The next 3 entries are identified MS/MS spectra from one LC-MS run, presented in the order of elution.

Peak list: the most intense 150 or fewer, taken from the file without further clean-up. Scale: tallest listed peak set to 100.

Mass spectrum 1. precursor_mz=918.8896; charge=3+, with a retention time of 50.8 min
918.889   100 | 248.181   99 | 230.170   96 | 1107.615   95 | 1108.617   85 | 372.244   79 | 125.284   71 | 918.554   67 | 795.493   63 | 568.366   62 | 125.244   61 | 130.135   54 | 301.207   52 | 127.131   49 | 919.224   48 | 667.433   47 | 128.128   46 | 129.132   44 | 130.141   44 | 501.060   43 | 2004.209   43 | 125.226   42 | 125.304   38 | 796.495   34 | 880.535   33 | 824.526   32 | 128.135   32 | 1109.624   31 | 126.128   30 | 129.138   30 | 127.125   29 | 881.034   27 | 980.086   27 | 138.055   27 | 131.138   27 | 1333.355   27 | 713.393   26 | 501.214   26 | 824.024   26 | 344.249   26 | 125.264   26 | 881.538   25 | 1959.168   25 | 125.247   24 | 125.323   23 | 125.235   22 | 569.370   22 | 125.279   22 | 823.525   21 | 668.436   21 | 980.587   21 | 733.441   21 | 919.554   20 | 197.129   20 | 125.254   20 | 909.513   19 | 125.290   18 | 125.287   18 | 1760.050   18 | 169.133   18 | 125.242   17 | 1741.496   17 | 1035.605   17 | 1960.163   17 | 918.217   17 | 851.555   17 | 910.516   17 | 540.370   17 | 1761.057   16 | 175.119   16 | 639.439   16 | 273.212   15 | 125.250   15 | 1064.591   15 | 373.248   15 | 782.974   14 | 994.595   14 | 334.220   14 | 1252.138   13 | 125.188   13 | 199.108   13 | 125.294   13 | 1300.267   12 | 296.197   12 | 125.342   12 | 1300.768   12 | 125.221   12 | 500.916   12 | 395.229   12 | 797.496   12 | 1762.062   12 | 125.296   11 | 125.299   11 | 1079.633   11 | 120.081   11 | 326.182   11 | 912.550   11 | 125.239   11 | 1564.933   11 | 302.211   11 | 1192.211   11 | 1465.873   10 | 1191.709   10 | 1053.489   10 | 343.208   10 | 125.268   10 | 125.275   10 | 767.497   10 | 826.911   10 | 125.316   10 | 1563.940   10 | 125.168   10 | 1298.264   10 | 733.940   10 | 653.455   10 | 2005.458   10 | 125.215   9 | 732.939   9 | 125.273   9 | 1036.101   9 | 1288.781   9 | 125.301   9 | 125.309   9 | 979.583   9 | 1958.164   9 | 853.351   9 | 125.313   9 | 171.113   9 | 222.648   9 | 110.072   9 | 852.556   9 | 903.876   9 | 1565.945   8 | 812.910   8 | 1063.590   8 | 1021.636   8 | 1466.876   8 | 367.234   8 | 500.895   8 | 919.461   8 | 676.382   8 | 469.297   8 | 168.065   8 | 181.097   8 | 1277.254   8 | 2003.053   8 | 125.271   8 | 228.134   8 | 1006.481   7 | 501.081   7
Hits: {"(+229.16)-AAPVVQPTPVVK(+229.16)PTPVPTATPAR picked at isotope +2": "99%"}
Modified residues: a TMT 6/10/11-plex tag on the N-terminus and a TMT 6/10/11-plex tag on K12; From protein: Uncharacterized protein (si:ch73-252i11.1, A0A8C5CEW9); Location: 698-720; Order taken from the database: P7-T8, P9-V10, P13-T14, P15-V16, P17-T20, P21-A22
Peaks accounted for: 175.119 -> y1, 343.208 -> y3, 713.393 -> y7, 909.513 -> y9, 1107.615 -> y11, 732.939 -> y12^2+, 1563.940 -> y13, 1760.050 -> y15, 880.535 -> y15^2+, 1958.164 -> y17, 979.583 -> y17^2+, 301.207 -> b1, 372.244 -> b2, 469.297 -> b3, 568.366 -> b4, 667.433 -> b5, 795.493 -> b6, 1288.781 -> b11, 823.525 -> b12^2+, 326.182 -> y3-NH3, 273.212 -> a1, 344.249 -> a2, 540.370 -> a4, 639.439 -> a5, 767.497 -> a6, 912.550 -> precursor-NH3^3+, 918.217 -> precursor^3+, 296.197 -> PVV internal, 367.234 -> APVV internal, 395.229 -> PTPV internal, 653.455 -> PVVK(+229.16) internal, 851.555 -> PTPVVK(+229.16) internal, 230.170 -> intact tag, 126.128 -> tag reporter, 127.125 -> tag reporter, 127.131 -> tag reporter, 128.128 -> tag reporter, 128.135 -> tag reporter, 129.132 -> tag reporter, 129.138 -> tag reporter, 130.135 -> tag reporter, 130.141 -> tag reporter, 131.138 -> tag reporter, 302.211 -> b1 M+1, 373.248 -> b2 M+1, 569.370 -> b4 M+1, 668.436 -> b5 M+1, 733.441 -> y12^2+ M+1, 733.940 -> y12^2+ M+2, 796.495 -> b6 M+1, 797.496 -> b6 M+2, 824.024 -> b12^2+ M+1, 824.526 -> b12^2+ M+2, 852.556 -> PTPVVK(+229.16) internal M+1, 881.034 -> y15^2+ M+1, 881.538 -> y15^2+ M+2, 910.516 -> y9 M+1, 918.554 -> precursor^3+ M+1, 918.889 -> precursor^3+ M+2, 919.224 -> precursor^3+ M+3, 980.086 -> y17^2+ M+1, 980.587 -> y17^2+ M+2, 1108.617 -> y11 M+1, 1109.624 -> y11 M+2, 1564.933 -> y13 M+1, 1565.945 -> y13 M+2, 1761.057 -> y15 M+1, 1762.062 -> y15 M+2, 1959.168 -> y17 M+1, 1960.163 -> y17 M+2

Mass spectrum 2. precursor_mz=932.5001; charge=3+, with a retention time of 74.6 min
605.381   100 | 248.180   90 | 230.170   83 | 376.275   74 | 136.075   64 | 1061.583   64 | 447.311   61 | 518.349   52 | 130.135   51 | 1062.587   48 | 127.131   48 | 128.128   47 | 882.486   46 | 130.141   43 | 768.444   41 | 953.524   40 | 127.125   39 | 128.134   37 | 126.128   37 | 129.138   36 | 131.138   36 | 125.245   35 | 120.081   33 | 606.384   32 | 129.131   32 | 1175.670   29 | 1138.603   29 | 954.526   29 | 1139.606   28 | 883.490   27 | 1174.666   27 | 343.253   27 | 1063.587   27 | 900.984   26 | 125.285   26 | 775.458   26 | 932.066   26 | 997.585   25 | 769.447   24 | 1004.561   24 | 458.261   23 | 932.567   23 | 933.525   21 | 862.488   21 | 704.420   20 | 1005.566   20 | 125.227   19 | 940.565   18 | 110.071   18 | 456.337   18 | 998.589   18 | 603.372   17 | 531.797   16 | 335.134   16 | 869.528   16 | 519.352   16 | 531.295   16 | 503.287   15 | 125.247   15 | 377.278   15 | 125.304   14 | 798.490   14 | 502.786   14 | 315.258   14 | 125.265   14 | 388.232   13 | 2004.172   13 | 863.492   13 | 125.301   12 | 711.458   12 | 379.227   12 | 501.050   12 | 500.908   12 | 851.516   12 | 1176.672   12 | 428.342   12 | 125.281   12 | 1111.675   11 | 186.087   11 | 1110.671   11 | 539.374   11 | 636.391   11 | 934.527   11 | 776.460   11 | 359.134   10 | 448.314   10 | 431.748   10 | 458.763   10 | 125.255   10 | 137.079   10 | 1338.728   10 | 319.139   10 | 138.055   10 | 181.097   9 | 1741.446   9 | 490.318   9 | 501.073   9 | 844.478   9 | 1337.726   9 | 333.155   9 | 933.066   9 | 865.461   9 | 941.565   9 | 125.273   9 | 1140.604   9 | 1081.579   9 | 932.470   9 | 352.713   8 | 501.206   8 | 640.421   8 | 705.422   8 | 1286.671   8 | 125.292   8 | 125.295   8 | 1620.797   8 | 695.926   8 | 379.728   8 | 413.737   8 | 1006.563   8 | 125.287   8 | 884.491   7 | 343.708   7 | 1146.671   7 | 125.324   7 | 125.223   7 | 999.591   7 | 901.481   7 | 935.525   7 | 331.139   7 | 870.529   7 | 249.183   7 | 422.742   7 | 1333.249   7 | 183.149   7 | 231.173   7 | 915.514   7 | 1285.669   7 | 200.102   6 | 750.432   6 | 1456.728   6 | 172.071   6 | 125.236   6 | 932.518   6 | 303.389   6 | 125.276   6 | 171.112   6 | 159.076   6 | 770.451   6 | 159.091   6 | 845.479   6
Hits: {"(+229.16)-IIM(+15.99)TASAAGLYGNFGQANYSAAK(+229.16) picked at isotope +2": "98%"}
Modified residues: a TMT 6/10/11-plex tag on the N-terminus, oxidation on M3 and a TMT 6/10/11-plex tag on K23; From protein: Ketoreductase domain-containing protein (hsd17b4, A0A8C4Z5U8); Location: 146-168; Order taken from the database: G12-N13
Peaks accounted for: 376.275 -> y1, 447.311 -> y2, 518.349 -> y3, 605.381 -> y4, 768.444 -> y5, 882.486 -> y6, 953.524 -> y7, 1081.579 -> y8, 1138.603 -> y9, 1285.669 -> y10, 1456.728 -> y12, 343.253 -> b1, 456.337 -> b2, 603.372 -> b3, 704.420 -> b4, 775.458 -> b5, 862.488 -> b6, 1004.561 -> b8, 1061.583 -> b9, 1174.666 -> b10, 1337.726 -> b11, 750.432 -> y5-H2O, 865.461 -> y6-NH3, 539.374 -> b3-CH4SO, 640.421 -> b4-CH4SO, 711.458 -> b5-CH4SO, 798.490 -> b6-CH4SO, 844.478 -> b6-H2O, 869.528 -> b7-CH4SO, 915.514 -> b7-H2O, 940.565 -> b8-CH4SO, 997.585 -> b9-CH4SO, 1110.671 -> b10-CH4SO, 315.258 -> a1, 428.342 -> a2, 1146.671 -> a10, 159.076 -> AS internal, 171.112 -> GL internal, 172.071 -> GN internal, 186.087 -> GQ internal, 200.102 -> QA internal, 319.139 -> GNF internal, 333.155 -> FGQ internal, 335.134 -> YGN internal, 120.081 -> F immonium, 136.075 -> Y immonium, 230.170 -> intact tag, 126.128 -> tag reporter, 127.125 -> tag reporter, 127.131 -> tag reporter, 128.128 -> tag reporter, 128.134 -> tag reporter, 129.131 -> tag reporter, 129.138 -> tag reporter, 130.135 -> tag reporter, 130.141 -> tag reporter, 131.138 -> tag reporter, 137.079 -> Y immonium M+1, 231.173 -> intact tag M+1, 377.278 -> y1 M+1, 448.314 -> y2 M+1, 519.352 -> y3 M+1, 606.384 -> y4 M+1, 705.422 -> b4 M+1, 769.447 -> y5 M+1, 770.451 -> y5 M+2, 776.460 -> b5 M+1, 845.479 -> b6-H2O M+1, 863.492 -> b6 M+1, 870.529 -> b7-CH4SO M+1, 883.490 -> y6 M+1, 884.491 -> y6 M+2, 941.565 -> b8-CH4SO M+1, 954.526 -> y7 M+1, 998.589 -> b9-CH4SO M+1, 999.591 -> b9-CH4SO M+2, 1005.566 -> b8 M+1, 1006.563 -> b8 M+2, 1062.587 -> b9 M+1, 1063.587 -> b9 M+2, 1111.675 -> b10-CH4SO M+1, 1139.606 -> y9 M+1, 1140.604 -> y9 M+2, 1175.670 -> b10 M+1, 1176.672 -> b10 M+2, 1286.671 -> y10 M+1, 1338.728 -> b11 M+1

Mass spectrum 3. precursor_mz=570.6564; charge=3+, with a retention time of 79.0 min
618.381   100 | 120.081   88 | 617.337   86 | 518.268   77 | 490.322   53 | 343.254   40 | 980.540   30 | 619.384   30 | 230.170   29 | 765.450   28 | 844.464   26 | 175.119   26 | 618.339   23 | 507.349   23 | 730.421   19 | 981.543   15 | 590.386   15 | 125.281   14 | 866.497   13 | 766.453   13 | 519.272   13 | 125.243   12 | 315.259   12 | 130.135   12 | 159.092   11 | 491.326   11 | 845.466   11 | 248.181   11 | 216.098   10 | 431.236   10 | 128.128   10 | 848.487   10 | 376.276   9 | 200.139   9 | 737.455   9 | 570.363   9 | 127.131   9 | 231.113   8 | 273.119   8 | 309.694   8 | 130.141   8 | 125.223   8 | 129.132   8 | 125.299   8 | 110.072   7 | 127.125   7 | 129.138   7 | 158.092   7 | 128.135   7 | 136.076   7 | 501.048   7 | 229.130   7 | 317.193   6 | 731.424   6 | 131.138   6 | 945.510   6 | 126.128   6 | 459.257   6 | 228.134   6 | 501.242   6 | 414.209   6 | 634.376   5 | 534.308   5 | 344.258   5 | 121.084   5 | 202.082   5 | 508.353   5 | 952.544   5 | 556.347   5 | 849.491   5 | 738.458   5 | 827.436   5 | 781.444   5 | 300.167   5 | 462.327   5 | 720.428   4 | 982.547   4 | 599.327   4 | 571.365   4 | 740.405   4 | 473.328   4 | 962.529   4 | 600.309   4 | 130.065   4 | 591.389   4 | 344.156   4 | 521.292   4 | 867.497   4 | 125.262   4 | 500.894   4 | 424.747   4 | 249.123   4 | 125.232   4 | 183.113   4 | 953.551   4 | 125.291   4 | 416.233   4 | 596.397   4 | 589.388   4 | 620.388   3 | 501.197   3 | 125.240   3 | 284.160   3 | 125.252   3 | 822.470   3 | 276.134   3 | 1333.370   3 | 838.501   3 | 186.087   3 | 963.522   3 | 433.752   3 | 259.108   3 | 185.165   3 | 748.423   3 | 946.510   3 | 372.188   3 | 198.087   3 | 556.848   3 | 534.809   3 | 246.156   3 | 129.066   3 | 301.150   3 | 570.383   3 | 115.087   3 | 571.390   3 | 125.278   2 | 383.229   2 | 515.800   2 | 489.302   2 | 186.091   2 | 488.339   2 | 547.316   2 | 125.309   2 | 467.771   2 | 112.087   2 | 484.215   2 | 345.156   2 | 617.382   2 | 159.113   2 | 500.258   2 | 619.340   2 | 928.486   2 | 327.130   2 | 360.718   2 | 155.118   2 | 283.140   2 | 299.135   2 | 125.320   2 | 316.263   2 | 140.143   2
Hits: {"(+229.16)-IFQFTNIVSNAAR": "99%"}
Modified residues: a TMT 6/10/11-plex tag on the N-terminus; From protein: Isochorismatase domain containing 2 (isoc2, A0A8C4Z4B7); Location: 27-39; Order taken from the database: none
Peaks accounted for: 175.119 -> y1, 246.156 -> y2, 317.193 -> y3, 431.236 -> y4, 518.268 -> y5, 617.337 -> y6, 730.421 -> y7, 844.464 -> y8, 945.510 -> y9, 343.254 -> b1, 490.322 -> b2, 618.381 -> b3, 765.450 -> b4, 866.497 -> b5, 980.540 -> b6, 158.092 -> y1-NH3, 229.130 -> y2-NH3, 300.167 -> y3-NH3, 414.209 -> y4-NH3, 500.258 -> y5-H2O, 501.242 -> y5-NH3, 599.327 -> y6-H2O, 600.309 -> y6-NH3, 827.436 -> y8-NH3, 928.486 -> y9-NH3, 748.423 -> b4-NH3, 848.487 -> b5-H2O, 962.529 -> b6-H2O, 315.259 -> a1, 462.327 -> a2, 590.386 -> a3, 737.455 -> a4, 838.501 -> a5, 952.544 -> a6, 186.087 -> NA internal, 198.087 -> TN-H2O internal, 200.139 -> NI-CO internal, 202.082 -> SN internal, 216.098 -> TN internal, 228.134 -> NI internal, 231.113 -> FT-H2O internal, 249.123 -> FT internal, 273.119 -> SNA internal, 276.134 -> FQ internal, 283.140 -> VSN-H2O internal, 301.150 -> VSN internal, 344.156 -> SNAA internal, 372.188 -> VSNA internal, 112.087 -> R-NH3 immonium, 120.081 -> F immonium, 230.170 -> intact tag, 126.128 -> tag reporter, 127.125 -> tag reporter, 127.131 -> tag reporter, 128.128 -> tag reporter, 128.135 -> tag reporter, 129.132 -> tag reporter, 129.138 -> tag reporter, 130.135 -> tag reporter, 130.141 -> tag reporter, 131.138 -> tag reporter, 121.084 -> F immonium M+1, 316.263 -> a1 M+1, 344.258 -> b1 M+1, 491.326 -> b2 M+1, 519.272 -> y5 M+1, 591.389 -> a3 M+1, 618.339 -> y6 M+1, 619.340 -> y6 M+2, 619.384 -> b3 M+1, 620.388 -> b3 M+2, 731.424 -> y7 M+1, 738.458 -> a4 M+1, 766.453 -> b4 M+1, 845.466 -> y8 M+1, 849.491 -> b5-H2O M+1, 867.497 -> b5 M+1, 946.510 -> y9 M+1, 953.551 -> a6 M+1, 981.543 -> b6 M+1, 982.547 -> b6 M+2

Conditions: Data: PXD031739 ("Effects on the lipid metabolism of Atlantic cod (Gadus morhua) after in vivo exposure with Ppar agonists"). Sampled organism(s): Gadus morhua. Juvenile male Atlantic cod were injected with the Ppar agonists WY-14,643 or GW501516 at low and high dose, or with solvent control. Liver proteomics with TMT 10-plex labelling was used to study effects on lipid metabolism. Conditions of this sample: material: liver. Cleavage enzyme: trypsin. Instrument: Q Exactive (fragmentation by HCD).